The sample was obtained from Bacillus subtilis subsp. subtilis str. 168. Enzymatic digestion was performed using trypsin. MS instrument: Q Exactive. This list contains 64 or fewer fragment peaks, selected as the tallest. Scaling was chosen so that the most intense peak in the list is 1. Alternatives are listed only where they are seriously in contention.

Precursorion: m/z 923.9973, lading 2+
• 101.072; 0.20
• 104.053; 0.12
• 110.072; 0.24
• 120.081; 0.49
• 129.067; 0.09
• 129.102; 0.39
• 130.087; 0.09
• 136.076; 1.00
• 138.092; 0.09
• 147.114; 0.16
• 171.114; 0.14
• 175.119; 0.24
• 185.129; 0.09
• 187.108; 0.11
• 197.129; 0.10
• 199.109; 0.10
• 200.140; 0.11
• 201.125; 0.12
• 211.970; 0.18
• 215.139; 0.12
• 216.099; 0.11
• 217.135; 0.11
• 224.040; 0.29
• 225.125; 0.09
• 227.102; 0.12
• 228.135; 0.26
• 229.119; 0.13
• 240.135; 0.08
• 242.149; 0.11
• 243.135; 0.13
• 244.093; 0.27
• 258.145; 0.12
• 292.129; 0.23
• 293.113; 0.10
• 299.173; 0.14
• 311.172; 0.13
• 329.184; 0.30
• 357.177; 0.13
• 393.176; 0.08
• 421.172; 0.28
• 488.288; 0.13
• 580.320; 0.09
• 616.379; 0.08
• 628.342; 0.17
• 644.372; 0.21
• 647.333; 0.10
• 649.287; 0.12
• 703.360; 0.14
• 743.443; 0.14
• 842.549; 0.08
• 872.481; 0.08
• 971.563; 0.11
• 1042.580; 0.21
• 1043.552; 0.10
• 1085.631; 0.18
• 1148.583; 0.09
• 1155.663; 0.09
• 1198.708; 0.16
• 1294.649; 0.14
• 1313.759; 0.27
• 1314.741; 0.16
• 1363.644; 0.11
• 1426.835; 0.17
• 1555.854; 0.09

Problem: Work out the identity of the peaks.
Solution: 101.072: a2; 129.067: b2; 129.102: y1-H2O; 130.087: y1-NH3; 136.076: immonium Y; 147.114: y1; 292.129: b3; 357.177: internal IDQ; 393.176: a4; 421.172: b4; 616.379: y5; 649.287: b6; 842.549: y7; 1085.631: y9; 1198.708: y10; 1313.759: y11; 1426.835: y12; 1555.854: y13

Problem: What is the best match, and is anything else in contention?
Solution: AGYEIDIDQLIELARK
Estimated confidence: near certain, 99%

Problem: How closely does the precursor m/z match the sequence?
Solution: Expected m/z 923.9991; deviation -1.9 ppm.